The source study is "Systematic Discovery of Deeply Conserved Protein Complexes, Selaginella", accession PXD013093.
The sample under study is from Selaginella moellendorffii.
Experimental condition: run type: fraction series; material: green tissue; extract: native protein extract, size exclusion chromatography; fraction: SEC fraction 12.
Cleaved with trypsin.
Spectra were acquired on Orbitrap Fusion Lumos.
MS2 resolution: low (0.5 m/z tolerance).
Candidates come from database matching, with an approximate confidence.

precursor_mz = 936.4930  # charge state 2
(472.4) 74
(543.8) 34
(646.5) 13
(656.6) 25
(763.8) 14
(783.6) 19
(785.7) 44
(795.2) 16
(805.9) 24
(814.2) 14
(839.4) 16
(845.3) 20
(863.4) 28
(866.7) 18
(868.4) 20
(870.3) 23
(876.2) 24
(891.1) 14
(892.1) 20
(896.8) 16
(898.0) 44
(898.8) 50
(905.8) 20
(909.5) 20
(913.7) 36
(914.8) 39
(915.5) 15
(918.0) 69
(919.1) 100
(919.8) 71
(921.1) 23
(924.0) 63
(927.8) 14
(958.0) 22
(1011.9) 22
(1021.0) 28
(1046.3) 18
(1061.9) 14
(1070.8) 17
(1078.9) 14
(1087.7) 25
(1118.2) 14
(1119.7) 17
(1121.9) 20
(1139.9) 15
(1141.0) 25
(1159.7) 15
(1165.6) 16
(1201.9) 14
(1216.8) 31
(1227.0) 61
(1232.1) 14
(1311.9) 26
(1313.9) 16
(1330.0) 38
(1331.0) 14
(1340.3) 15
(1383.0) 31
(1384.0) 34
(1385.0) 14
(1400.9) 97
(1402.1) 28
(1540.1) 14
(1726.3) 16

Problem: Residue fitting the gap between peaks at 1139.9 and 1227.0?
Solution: That is a gap of 87.1, so it matches serine (S) (residue mass 87.0).

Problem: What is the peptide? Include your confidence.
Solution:
1. GMENTLSQLLELAPLDK: 99%

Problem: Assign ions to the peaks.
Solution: y4 at 472.4, b6 at 646.5, y6 at 656.6, y7 at 785.7, y8 at 898.8, parent-H2O^2+ at 927.8, y9 at 1011.9, b10 at 1087.7, y10-H2O at 1121.9, y10 at 1139.9, b11 at 1216.8, y11 at 1227.0, b12-H2O at 1311.9, b12 at 1330.0, b12 isotope at 1331.0, b13-H2O at 1383.0, b13 at 1400.9, b13 isotope at 1402.1

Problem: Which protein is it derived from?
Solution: GS catalytic domain-containing protein (SELMODRAFT_168945, D8R856), residues 309 to 325; number of other genes with the same peptide: 1.

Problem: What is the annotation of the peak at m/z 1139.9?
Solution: The peak at m/z 1139.9 belongs to y10, i.e. the last 10 residues (QLLELAPLDK), charge 1+.

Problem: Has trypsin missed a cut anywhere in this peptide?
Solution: Zero missed sites.